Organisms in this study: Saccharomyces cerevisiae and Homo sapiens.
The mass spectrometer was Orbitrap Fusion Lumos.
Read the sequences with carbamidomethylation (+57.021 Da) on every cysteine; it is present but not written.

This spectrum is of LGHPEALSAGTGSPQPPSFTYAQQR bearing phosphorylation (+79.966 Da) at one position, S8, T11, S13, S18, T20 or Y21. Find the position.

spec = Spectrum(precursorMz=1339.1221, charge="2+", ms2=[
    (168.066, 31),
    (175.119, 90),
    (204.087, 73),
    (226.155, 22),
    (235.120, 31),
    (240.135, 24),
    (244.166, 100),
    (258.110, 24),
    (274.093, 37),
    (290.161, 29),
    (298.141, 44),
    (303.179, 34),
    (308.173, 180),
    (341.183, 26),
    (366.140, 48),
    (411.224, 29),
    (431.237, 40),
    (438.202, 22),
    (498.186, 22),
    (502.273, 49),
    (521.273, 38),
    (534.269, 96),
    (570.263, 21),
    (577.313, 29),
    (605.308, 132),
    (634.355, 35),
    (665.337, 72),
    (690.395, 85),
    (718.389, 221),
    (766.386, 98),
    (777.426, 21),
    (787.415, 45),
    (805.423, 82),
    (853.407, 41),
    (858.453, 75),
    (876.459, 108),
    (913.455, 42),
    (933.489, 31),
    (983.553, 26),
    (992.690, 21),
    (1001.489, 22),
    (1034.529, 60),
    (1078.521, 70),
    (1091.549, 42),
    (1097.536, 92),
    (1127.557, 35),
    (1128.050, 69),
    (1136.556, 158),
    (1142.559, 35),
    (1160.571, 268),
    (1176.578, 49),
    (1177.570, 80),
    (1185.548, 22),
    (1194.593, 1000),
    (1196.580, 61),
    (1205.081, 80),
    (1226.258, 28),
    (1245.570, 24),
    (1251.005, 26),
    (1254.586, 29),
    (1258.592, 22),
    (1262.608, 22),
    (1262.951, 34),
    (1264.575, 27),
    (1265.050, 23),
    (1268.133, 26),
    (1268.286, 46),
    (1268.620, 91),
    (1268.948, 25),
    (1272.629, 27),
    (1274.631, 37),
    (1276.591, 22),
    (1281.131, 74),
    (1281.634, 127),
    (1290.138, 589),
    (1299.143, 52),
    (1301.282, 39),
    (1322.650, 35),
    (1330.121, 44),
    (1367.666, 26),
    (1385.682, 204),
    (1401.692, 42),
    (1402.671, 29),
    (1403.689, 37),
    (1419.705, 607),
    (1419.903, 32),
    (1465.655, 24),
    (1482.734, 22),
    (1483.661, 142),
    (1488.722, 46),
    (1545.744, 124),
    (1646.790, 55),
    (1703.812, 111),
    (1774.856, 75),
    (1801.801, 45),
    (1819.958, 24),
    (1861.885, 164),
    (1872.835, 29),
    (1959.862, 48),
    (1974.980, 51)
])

S13, not T11, is consistent with b11 at 1034.529 and b12 at 1091.549. Agreement with b8 at 805.423, b9 at 876.459 and b11 at 1034.529 is found for S13 but not for S8. There is a fit between y9 at 1097.536, y10 at 1194.593 and y12 at 1419.705 and S13, and none between y9 at 1097.536, y10 at 1194.593 and y12 at 1419.705 and S18. The modified site is S13, giving LGHPEALSAGTGS[Phospho]PQPPSFTYAQQR.

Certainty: 99%
Ion assignments: 175.119 is y1; 303.179 is y2; 431.237 is y3; 502.273 is y4; 665.337 is y5; 766.386 is y6; 913.455 is y7; 1097.536 is y9; 1194.593 is y10; 1322.650 is y11; 1419.705 is y12; 1801.801 is y16; 1872.835 is y17; 1959.862 is y18; 1185.548 is y22++; 308.173 is b3; 534.269 is b5; 605.308 is b6; 718.389 is b7; 805.423 is b8; 876.459 is b9; 933.489 is b10; 1034.529 is b11; 1091.549 is b12; 1483.661 is b15; 1176.578 is y10-H2O; 1177.570 is y10-NH3; 1401.692 is y12-H2O; 1402.671 is y12-NH3; 1488.722 is y13-H3PO4; 1545.744 is y14-H3PO4; 1646.790 is y15-H3PO4; 1703.812 is y16-H3PO4; 1774.856 is y17-H3PO4; 1861.885 is y18-H3PO4; 1974.980 is y19-H3PO4; 1136.556 is y22-H3PO4++; 1205.081 is y23-H3PO4++; 1245.570 is y23-NH3++; 290.161 is b3-H2O; 787.415 is b8-H2O; 858.453 is b9-H2O; 1160.571 is b13-H3PO4; 1385.682 is b15-H3PO4; 1465.655 is b15-H2O; 1482.734 is b16-H3PO4; 577.313 is a6; 690.395 is a7; 777.426 is a8; 1290.138 is precursor-H3PO4++; 1330.121 is precursor-H2O++; 235.120 is HP internal; 298.141 is PEA internal; 411.224 is PEAL internal; 1403.689 is y12-NH3 M+1